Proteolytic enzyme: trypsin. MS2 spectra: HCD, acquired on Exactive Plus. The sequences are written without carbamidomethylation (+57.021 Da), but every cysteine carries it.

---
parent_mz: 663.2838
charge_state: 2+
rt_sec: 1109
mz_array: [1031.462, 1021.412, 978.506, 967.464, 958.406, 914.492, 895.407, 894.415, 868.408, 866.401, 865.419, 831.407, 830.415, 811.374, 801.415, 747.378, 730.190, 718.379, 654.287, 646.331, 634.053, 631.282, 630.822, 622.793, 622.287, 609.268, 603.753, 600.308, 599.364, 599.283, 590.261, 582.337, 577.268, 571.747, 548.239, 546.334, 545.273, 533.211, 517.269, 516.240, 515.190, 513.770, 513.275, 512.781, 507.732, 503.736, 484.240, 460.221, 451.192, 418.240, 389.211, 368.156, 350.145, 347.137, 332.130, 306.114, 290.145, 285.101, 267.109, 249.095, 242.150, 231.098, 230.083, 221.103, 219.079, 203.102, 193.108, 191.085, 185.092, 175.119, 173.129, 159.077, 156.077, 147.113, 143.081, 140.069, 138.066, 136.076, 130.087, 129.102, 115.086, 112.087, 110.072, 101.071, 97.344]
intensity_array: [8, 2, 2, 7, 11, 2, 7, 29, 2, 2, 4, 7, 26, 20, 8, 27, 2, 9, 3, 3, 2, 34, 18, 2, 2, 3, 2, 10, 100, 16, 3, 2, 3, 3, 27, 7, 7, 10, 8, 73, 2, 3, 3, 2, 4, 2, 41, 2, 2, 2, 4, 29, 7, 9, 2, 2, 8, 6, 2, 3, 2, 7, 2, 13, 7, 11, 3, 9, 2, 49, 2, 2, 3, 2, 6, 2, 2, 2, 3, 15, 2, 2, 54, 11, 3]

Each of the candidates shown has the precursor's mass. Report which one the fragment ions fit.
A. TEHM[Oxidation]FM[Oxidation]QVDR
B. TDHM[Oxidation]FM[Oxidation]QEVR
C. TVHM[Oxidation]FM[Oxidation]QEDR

A, i.e. TEHM[Oxidation]FM[Oxidation]QVDR. How many b and y ions match? 10 for A, 1 for B and 2 for C.

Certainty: 0.99
Peak labels:
101.071	Imm-Q
110.072	Imm-H
112.087	Imm-R-NH3
175.119	y1
203.102	a2
231.098	b2
290.145	y2
350.145	b3-H2O
368.156	b3
389.211	y3
451.192	b4-CH4SO
515.190	b4
516.240	y8-CH4SO++
517.269	y4
548.239	y8++
600.308	y5-CH4SO
603.753	y9-H2O++
631.282	parent-CH4SO++
654.287	parent-H2O++
747.378	y6-CH4SO
811.374	y6
894.415	y7-CH4SO
958.406	y7